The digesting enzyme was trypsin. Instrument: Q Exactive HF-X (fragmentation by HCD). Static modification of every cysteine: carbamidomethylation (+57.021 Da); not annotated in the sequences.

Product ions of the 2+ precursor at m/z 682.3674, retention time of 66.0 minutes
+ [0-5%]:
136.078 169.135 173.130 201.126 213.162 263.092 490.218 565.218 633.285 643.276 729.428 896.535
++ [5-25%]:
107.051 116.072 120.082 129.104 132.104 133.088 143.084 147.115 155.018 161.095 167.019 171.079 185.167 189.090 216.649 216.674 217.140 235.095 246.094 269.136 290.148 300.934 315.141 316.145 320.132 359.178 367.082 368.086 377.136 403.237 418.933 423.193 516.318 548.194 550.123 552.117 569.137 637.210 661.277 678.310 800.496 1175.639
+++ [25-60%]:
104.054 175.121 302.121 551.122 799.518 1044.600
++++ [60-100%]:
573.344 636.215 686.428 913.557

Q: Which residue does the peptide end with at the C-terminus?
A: R, arginine.

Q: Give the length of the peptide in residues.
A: Residues: 12.

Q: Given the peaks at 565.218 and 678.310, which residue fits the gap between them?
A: Difference 113.092, in line with leucine or isoleucine (L/I) (residue mass 113.084).

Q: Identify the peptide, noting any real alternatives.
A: STMMNILGLLDR 99%

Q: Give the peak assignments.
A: 686.428 -> y6, 573.344 -> y5, 913.557 -> y8, 302.121 -> b3-H2O, 1044.600 -> y9, 104.054 -> imm. M, 175.121 -> y1, 799.518 -> y7, 320.132 -> b3, 1175.639 -> y10, 189.090 -> b2, 548.194 -> b5-NH3, 377.136 -> int. MMN, 403.237 -> y3, 161.095 -> a2, 290.148 -> y2, 516.318 -> y4, 246.094 -> int. MN, 678.310 -> b6, 359.178 -> int. MNI, 235.095 -> int. MM-CO, 171.079 -> b2-H2O, 661.277 -> b6-NH3, 896.535 -> y8-NH3, 263.092 -> int. MM, 490.218 -> int. MMNI, 565.218 -> b5

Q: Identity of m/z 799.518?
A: m/z 799.518: y7, the last 7 residues (ILGLLDR), charge 1+.

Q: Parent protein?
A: ABC transporter ATP-binding protein (CKN69_05955, A0A4R9CIH6, Carnobacterium divergens), residues 45 to 56 (not unique: other genes encoding it, 1).